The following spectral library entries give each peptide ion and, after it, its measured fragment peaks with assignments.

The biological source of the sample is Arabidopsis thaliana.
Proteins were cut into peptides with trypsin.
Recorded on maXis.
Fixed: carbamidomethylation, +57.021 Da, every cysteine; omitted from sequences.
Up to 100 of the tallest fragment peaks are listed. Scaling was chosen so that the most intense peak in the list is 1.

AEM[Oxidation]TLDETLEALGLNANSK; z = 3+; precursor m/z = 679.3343
    227.18, 0.13
    233.14, 0.12
    243.13, 0.12
    249.16, 0.22
    256.14, 0.11
    277.12, 0.35
    277.15, 0.15
    313.19, 0.26
    332.13, 0.19
    348.12, 0.12 b3+
    348.18, 0.22 y3+
    362.17, 0.11
    363.22, 0.12
    388.22, 0.13
    389.22, 0.12
    393.25, 0.16
    399.17, 0.11
    403.22, 0.10
    420.21, 0.18
    426.24, 0.12
    439.25, 0.20
    442.21, 0.11
    445.19, 0.09
    449.17, 0.14 b4+
    449.25, 0.12
    451.22, 0.12
    466.28, 1.00
    469.28, 0.10
    471.23, 0.12
    473.21, 0.20
    479.22, 0.20
    486.20, 0.09
    492.31, 0.12
    492.77, 0.15
    501.72, 0.13
    502.23, 0.15
    515.27, 0.12
    526.23, 0.12
    533.27, 0.50 y5+
    536.28, 0.18
    541.24, 0.12
    542.26, 0.09
    544.24, 0.26 b5-H2O+
    549.29, 0.10
    551.27, 0.10
    562.26, 0.24 b5+
    572.28, 0.17
    594.34, 0.36
    596.32, 0.44
    615.30, 0.14
    616.29, 0.10
    641.28, 0.12
    641.33, 0.12
    646.35, 0.31 y6+
    651.26, 0.13
    659.27, 0.10 b6-H2O+
    659.29, 0.15
    659.32, 0.12
    659.36, 0.13
    661.28, 0.11
    665.33, 0.41
    677.28, 0.15 b6+
    685.33, 0.13
    694.35, 0.09
    694.39, 0.13
    696.41, 0.15
    703.38, 0.99 y7+
    707.43, 0.23
    713.37, 0.18
    728.37, 0.09
    742.32, 0.11 b7-CH4SO+
    747.40, 0.13
    758.34, 0.12
    759.80, 0.20
    764.40, 0.17
    777.32, 0.10
    778.37, 0.09
    778.42, 0.14
    779.47, 0.21
    793.39, 0.11
    801.37, 0.10
    806.32, 0.14 b7+
    816.46, 0.18 y8+
    830.44, 0.13
    854.48, 0.37
    871.35, 0.15
    874.43, 0.11
    887.49, 0.25 y9+
    889.36, 0.13 b8-H2O+
    892.46, 0.23
    895.44, 0.09
    907.51, 0.20
    908.49, 0.19
    937.95, 0.10
    947.01, 0.11
    967.57, 0.26
    1016.54, 0.23 y10+
    1019.46, 0.13
    1054.57, 0.43
    1191.63, 0.40
Reliability: 99%

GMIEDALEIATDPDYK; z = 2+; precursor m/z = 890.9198
    215.14, 0.43
    226.18, 0.08
    230.12, 0.46
    262.15, 0.50
    302.15, 0.65 b3+
    426.21, 0.29
    426.26, 0.52
    429.19, 0.38
    498.21, 0.49
    522.25, 0.94 y4+
    524.27, 0.41
    528.21, 0.39 b5-H2O+
    614.27, 0.43
    617.25, 0.50 b6+
    637.28, 0.38 y5+
    638.26, 0.37
    666.28, 0.36
    681.39, 0.30
    689.35, 0.34
    805.41, 0.40
    809.38, 0.35 y7+
    810.37, 1.00
    827.39, 0.52
    853.44, 0.41
    859.41, 0.36
    862.39, 0.45
    869.48, 0.36
    922.44, 1.00 y8+
    923.46, 0.89
    972.47, 0.28 b9+
    977.49, 0.44
    1051.50, 0.81 y9+
    1235.61, 0.52 y11+
    1399.73, 0.48
Reliability: 99%